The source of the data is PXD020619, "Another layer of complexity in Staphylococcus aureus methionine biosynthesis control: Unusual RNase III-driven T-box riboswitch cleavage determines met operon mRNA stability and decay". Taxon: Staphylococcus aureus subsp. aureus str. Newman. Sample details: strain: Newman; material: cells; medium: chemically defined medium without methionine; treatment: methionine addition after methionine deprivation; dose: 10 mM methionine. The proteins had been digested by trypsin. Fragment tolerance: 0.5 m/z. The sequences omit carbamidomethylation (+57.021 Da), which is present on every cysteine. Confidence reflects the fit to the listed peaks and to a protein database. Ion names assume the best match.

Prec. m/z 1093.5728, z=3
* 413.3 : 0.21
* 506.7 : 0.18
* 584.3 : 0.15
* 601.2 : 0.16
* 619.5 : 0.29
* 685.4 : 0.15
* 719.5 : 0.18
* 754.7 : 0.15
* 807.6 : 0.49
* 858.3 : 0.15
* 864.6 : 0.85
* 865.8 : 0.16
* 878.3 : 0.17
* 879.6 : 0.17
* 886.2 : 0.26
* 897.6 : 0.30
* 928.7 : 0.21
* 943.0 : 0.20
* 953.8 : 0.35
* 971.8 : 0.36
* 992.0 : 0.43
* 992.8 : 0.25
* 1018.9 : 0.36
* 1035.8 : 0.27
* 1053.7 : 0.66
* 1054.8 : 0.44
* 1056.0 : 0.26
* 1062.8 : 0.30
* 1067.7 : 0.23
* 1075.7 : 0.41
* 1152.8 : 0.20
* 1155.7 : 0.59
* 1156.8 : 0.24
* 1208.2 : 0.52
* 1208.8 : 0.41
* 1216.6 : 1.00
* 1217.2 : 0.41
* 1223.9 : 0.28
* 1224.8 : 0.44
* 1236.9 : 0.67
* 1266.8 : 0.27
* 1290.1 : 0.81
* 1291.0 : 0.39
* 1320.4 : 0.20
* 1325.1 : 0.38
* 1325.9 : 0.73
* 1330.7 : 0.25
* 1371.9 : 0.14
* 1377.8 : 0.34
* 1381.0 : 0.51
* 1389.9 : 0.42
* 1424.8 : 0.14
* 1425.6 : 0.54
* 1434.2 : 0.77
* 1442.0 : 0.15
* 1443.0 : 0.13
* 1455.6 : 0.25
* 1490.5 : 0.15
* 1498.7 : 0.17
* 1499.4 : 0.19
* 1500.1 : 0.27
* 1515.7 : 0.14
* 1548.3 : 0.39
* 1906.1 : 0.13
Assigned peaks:
864.6  y8
1434.2  b26++
1236.9  b22++
1053.7  b19-H2O++
1155.7  y10
1208.2  b21++
807.6  y7
1548.3  b28++
953.8  b17++
1062.8  b19++
1156.8  y10 isotope
413.3  y3
1498.7  b27++
865.8  y8 isotope
1424.8  y25++ or b26-H2O++
1515.7  y14
1906.1  b17
ID: GFLIDK[Label:13C(6)15N(2)]PEQLEEQLDAAFAYQGPALIEVR[Label:13C(6)15N(4)]
Reliability: probable
Theoretical neutral mass: 3277.6990 Da | Error: -0.7 ppm | Matched intensity: 32% | Bonds covered: 8 of 28 | Organism: Staphylococcus aureus | Measured neutral mass: 3277.697 Da | Residues the ladder does not order: G1-D15, F18-A19, Y20-Q21, P23-I26